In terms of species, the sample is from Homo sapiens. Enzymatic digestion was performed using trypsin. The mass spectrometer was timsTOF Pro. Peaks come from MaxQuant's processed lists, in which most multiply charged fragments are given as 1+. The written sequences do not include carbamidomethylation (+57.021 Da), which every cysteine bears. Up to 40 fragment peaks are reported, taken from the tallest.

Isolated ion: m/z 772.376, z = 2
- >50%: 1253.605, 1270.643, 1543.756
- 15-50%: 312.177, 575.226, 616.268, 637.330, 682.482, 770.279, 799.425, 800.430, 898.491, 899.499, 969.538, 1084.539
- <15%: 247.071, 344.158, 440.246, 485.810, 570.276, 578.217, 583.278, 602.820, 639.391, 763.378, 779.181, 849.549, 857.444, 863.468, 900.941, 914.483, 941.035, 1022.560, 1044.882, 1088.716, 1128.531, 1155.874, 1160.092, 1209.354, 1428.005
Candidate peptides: {"SWWDAVCTLIHR": 0.99}
Formula: C70H102N20O18S | Theoretical neutral mass: 1542.7402 Da | Matched intensity: 49% | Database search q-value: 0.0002 | Measured neutral mass: 1542.737 Da
Explained peaks:
precursor: 1543.756
y10: 1270.643
y10-NH3: 1253.605
y8: 969.538
b4: 575.226
y7: 898.491
y6: 799.425
y2: 312.177
y9: 1084.539
y5: 639.391
precursor-H2O 2+: 763.378